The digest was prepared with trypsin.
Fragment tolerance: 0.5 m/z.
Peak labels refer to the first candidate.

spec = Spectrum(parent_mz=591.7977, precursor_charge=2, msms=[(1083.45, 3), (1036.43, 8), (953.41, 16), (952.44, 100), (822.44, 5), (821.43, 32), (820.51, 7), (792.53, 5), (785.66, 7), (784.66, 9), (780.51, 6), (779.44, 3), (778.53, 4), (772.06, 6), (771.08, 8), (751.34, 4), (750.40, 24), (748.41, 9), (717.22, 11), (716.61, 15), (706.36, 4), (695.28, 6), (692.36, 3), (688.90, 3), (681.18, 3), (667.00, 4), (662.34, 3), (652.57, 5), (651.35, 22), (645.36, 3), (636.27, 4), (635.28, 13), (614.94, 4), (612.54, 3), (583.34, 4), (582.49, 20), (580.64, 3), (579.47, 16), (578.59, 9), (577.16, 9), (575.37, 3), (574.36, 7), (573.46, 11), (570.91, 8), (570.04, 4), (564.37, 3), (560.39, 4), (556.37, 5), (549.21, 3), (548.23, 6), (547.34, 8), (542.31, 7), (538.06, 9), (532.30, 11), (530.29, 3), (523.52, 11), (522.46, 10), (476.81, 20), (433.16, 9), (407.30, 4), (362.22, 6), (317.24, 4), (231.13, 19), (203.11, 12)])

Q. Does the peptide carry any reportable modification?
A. No, none to report.

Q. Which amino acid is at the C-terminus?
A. Lysine, symbol K.

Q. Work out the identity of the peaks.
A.
y3 +FLK 407.30
y5 +DE 651.35
y6 +V 750.40
y7 +A 821.43
y8 +M 952.44
y8 2+ 476.81
y9 +M 1083.45
y9 2+ 542.31
b2 +VM 231.13
b3 +M 362.22
b4 +A 433.16
b5 +V 532.30
b9 1036.43
a2 203.11
y6 13C 751.34
y7 13C 822.44
y8 13C 953.41

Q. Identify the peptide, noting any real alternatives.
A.
  VMMAVDEFLK - 0.99

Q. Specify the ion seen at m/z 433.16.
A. m/z 433.16: b4, the first 4 residues (VMMA), charge 1+.